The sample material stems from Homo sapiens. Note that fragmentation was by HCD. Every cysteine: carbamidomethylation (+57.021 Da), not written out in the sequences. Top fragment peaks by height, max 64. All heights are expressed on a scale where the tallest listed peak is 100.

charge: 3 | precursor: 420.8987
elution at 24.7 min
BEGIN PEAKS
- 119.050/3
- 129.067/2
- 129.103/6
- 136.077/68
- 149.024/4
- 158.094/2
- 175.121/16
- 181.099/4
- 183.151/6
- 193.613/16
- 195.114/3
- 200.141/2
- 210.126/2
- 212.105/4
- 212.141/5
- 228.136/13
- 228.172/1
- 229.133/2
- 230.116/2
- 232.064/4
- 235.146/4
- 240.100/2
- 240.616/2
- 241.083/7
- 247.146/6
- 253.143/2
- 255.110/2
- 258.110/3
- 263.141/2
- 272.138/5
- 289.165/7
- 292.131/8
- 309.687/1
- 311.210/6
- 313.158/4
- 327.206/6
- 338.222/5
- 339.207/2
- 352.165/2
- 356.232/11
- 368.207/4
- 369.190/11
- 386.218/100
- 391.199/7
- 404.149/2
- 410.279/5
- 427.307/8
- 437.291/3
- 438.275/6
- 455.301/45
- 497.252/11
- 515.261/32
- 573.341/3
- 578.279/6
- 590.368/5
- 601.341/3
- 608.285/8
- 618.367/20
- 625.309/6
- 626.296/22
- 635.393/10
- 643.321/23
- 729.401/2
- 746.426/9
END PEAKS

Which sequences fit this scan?
KVQVYQEPNR
How sure: 99%

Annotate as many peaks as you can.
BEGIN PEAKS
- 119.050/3 [unassigned]
- 129.067/2 [unassigned]
- 129.103/6 [unassigned]
- 136.077/68 [immonium Y]
- 149.024/4 [unassigned]
- 158.094/2 [y1-NH3]
- 175.121/16 [y1]
- 181.099/4 [unassigned]
- 183.151/6 [unassigned]
- 193.613/16 [y3²⁺]
- 195.114/3 [unassigned]
- 200.141/2 [internal VQ-CO]
- 210.126/2 [unassigned]
- 212.105/4 [internal PN]
- 212.141/5 [unassigned]
- 228.136/13 [internal VQ]
- 228.172/1 [b2]
- 229.133/2 [unassigned]
- 230.116/2 [internal QE-CO]
- 232.064/4 [unassigned]
- 235.146/4 [internal VY-CO]
- 240.100/2 [internal QE-H2O]
- 240.616/2 [unassigned]
- 241.083/7 [unassigned]
- 247.146/6 [unassigned]
- 253.143/2 [unassigned]
- 255.110/2 [unassigned]
- 258.110/3 [internal QE]
- 263.141/2 [internal VY]
- 272.138/5 [y2-NH3]
- 289.165/7 [y2]
- 292.131/8 [internal YQ]
- 309.687/1 [b5²⁺]
- 311.210/6 [unassigned]
- 313.158/4 [y5-H2O²⁺]
- 327.206/6 [internal VQV]
- 338.222/5 [b3-H2O]
- 339.207/2 [b3-NH3]
- 352.165/2 [unassigned]
- 356.232/11 [b3]
- 368.207/4 [y3-H2O]
- 369.190/11 [y3-NH3]
- 386.218/100 [y3]
- 391.199/7 [internal QVY]
- 404.149/2 [unassigned]
- 410.279/5 [unassigned]
- 427.307/8 [a4]
- 437.291/3 [b4-H2O]
- 438.275/6 [b4-NH3]
- 455.301/45 [b4]
- 497.252/11 [y4-H2O]
- 515.261/32 [y4]
- 573.341/3 [unassigned]
- 578.279/6 [unassigned]
- 590.368/5 [a5]
- 601.341/3 [b5-NH3]
- 608.285/8 [unassigned]
- 618.367/20 [b5]
- 625.309/6 [y5-H2O]
- 626.296/22 [y5-NH3]
- 635.393/10 [unassigned]
- 643.321/23 [y5]
- 729.401/2 [b6-NH3]
- 746.426/9 [b6]
END PEAKS

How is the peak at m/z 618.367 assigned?
You are looking at b5 at m/z 618.367, which corresponds to the first 5 residues (KVQVY), charge 1+.